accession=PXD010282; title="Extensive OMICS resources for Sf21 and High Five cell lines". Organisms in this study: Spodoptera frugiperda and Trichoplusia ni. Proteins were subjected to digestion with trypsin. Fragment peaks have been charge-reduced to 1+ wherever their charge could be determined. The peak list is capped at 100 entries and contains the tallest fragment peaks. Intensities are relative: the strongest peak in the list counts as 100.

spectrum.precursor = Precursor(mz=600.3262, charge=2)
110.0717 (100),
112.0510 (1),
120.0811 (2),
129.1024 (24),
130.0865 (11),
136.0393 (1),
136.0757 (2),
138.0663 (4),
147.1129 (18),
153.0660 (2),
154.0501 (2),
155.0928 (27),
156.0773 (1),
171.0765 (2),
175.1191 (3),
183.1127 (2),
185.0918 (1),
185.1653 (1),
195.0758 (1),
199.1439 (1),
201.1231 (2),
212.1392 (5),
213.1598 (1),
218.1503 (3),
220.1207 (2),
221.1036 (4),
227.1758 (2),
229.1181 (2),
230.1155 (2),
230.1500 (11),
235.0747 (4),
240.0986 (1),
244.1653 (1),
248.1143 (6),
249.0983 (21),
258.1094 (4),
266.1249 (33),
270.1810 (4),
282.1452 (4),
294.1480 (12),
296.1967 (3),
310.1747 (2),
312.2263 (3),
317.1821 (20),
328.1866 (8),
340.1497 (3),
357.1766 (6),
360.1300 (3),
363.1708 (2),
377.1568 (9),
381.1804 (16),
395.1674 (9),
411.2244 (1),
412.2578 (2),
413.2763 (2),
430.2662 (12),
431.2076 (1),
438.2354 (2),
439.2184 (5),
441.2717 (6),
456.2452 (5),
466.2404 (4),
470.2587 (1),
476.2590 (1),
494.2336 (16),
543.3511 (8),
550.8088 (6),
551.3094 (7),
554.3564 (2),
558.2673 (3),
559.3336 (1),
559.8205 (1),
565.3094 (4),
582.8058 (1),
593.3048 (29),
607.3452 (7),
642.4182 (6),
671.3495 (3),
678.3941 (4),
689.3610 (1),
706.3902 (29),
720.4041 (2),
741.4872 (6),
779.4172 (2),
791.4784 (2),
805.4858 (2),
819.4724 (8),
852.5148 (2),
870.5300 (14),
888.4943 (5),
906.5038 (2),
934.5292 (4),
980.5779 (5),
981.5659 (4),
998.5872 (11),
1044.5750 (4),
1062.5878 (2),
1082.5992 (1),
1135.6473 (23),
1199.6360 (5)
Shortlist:
1. HQEVVILSM(ox)K | 0.99
Chemical formula: C52H90N14O16S
Calculated mass: 1198.6380 Da
Mass error: -0.1 ppm
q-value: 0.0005
Fragment annotation:
imm(H)	110.0717
y1-H2O	129.1024
y1-NH3	130.0865
y1	147.1129
internal LS-H2O	183.1127
internal VI-CO	185.1653
internal VV	199.1439
internal LS	201.1231
internal VI	213.1598
internal IL	227.1758
internal EV	229.1181
internal QE-CO	230.1155
y2-CH4SO	230.1500
internal SM(ox)	235.0747
internal QE-H2O	240.0986
b2-H2O	248.1143
b2-NH3	249.0983
internal QE	258.1094
b2	266.1249
y2	294.1480
internal EVV-H2O	310.1747
internal VVI	312.2263
y3-CH4SO	317.1821
internal EVV	328.1866
internal QEV	357.1766
y3-H2O	363.1708
b3-H2O	377.1568
y3	381.1804
b3	395.1674
internal VILS	413.2763
y4-CH4SO	430.2662
internal EVVI	441.2717
internal QEVV	456.2452
a4	466.2404
y4-H2O	476.2590
b4	494.2336
y5-CH4SO	543.3511
a5	565.3094
b5	593.3048
y5	607.3452
y6-CH4SO	642.4182
a6	678.3941
b6-NH3	689.3610
b6	706.3902
y7-CH4SO	741.4872
a7	791.4784
y7	805.4858
b7	819.4724
y8-CH4SO	870.5300
b8-H2O	888.4943
b8	906.5038
y8	934.5292
y9-CH4SO	998.5872
y9-H2O	1044.5750
y9	1062.5878